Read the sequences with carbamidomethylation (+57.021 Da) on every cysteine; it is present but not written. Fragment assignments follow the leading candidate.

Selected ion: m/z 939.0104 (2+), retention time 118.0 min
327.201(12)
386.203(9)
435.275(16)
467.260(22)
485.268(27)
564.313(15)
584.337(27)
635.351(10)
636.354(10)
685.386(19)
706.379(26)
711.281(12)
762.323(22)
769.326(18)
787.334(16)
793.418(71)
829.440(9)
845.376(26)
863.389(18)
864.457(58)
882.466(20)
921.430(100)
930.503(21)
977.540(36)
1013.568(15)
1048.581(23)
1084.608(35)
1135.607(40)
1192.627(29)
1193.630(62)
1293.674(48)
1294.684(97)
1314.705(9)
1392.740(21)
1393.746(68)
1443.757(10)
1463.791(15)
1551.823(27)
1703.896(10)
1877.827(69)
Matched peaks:
y3 435.275
y4 564.313
y5 635.351
y6 706.379
y7 793.418
y8 864.457
y9 977.540
y10 1048.581
y11 1135.607
y12 1192.627
y13 1293.674
y14 1392.740
y15 1463.791
b3 327.201
b5 485.268
b6 584.337
b7 685.386
b9 829.440
b11 1013.568
b12 1084.608
b5-H2O 467.260
b10-H2O 882.466
precursor-NH3++ 930.503
int(VQSA) 386.203
Leading candidate: VVQSAVTGSAIASAAEFLR
Probability correct: 99%
Calculated monoisotopic mass: 1876.0054 Da | Residues the ladder does not order: V1-Q3, F17-R19

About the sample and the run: Sample details: organism: Physcomitrella patens. Proteolysis was carried out with trypsin. Instrument for these spectra: TripleTOF 5600.